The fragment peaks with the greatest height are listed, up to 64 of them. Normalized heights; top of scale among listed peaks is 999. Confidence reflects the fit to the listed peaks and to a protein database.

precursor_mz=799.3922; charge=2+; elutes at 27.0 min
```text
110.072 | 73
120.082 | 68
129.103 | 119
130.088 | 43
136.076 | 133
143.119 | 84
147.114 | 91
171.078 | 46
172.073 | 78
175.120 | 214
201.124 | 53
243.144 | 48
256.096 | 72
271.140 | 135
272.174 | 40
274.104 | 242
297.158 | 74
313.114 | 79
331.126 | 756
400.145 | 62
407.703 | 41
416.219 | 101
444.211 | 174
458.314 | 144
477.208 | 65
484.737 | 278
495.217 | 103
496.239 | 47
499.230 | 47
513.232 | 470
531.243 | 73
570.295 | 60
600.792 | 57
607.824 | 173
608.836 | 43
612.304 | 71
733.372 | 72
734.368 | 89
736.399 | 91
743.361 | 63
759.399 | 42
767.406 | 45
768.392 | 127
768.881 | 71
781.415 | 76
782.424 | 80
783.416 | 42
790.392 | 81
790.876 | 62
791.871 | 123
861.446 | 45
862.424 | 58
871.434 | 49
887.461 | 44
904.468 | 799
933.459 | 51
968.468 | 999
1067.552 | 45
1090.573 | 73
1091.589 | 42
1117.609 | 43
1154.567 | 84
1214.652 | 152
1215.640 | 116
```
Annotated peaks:
* 175.120 = y1
* 272.174 = y2
* 968.468 = y10
* 484.737 = y10 2+
* 1154.567 = y12
* 274.104 = b3
* 331.126 = b4
* 444.211 = b5
* 531.243 = b6
* 743.361 = b8
* 256.096 = b3-H2O
* 313.114 = b4-H2O
* 513.232 = b6-H2O
* 612.304 = b7-H2O
* 416.219 = a5
* 790.392 = parent-H2O 2+
* 790.876 = parent-NH3 2+
* 171.078 = int P[Oxidation]G
* 201.124 = int IS
ID: [Formyl]-STGGISVP[Oxidation]GPMGPSGPR
Conf.: 0.55
Other candidates: [Formyl]-STGGISVPGPM[Oxidation]GPSGPR - 0.30
The doubt is over which residue is modified.
From protein: Collagen alpha-1(I) chain (COL1A1, P02452); Protein positions: 171-187; Measured neutral mass: 1596.770 Da

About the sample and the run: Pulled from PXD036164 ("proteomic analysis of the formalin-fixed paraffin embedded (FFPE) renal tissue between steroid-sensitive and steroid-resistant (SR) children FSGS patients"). Sample source (organism): Homo sapiens. The sample: material: kidney biopsy, formalin-fixed paraffin-embedded; clinical group: focal segmental glomerulosclerosis (children). The proteins had been digested by trypsin. How were the spectra acquired? On Q Exactive HF, using HCD.